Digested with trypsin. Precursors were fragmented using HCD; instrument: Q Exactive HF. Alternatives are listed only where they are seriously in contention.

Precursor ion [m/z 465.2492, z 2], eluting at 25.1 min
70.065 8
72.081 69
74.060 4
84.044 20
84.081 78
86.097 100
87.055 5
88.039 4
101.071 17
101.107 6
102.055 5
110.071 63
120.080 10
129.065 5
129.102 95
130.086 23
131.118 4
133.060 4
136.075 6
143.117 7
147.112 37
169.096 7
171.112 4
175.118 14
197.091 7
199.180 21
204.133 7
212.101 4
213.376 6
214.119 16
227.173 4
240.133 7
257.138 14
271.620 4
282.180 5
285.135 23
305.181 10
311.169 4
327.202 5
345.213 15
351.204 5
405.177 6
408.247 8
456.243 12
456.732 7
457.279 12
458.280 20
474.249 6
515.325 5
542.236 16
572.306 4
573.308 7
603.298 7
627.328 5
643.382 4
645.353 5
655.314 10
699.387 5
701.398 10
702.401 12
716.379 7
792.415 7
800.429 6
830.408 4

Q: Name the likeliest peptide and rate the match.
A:
- VNLEEPTK: very strong

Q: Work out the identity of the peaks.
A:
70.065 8 Imm-P
72.081 69 Imm-V
74.060 4 Imm-T
84.044 20 Imm-E-H2O
84.081 78 Imm-K-NH3
86.097 100 Imm-L/I
87.055 5 Imm-N
88.039 4 ?
101.071 17 ?
101.107 6 Imm-K
102.055 5 Imm-E
110.071 63 ?
120.080 10 ?
129.065 5 ?
129.102 95 y1-H2O
130.086 23 y1-NH3
131.118 4 ?
133.060 4 ?
136.075 6 ?
143.117 7 ?
147.112 37 y1
169.096 7 ?
171.112 4 ?
175.118 14 ?
197.091 7 b2-NH3
199.180 21 ?
204.133 7 ?
212.101 4 ?
213.376 6 ?
214.119 16 b2
227.173 4 ?
240.133 7 ?
257.138 14 ?
271.620 4 ?
282.180 5 ?
285.135 23 ?
305.181 10 ?
311.169 4 ?
327.202 5 b3
345.213 15 y3
351.204 5 ?
405.177 6 ?
408.247 8 ?
456.243 12 b4
456.732 7 precursor-NH3 2+
457.279 12 ?
458.280 20 ?
474.249 6 y4
515.325 5 ?
542.236 16 ?
572.306 4 ?
573.308 7 ?
603.298 7 y5
627.328 5 ?
643.382 4 ?
645.353 5 ?
655.314 10 ?
699.387 5 ?
701.398 10 ?
702.401 12 ?
716.379 7 y6
792.415 7 ?
800.429 6 ?
830.408 4 ?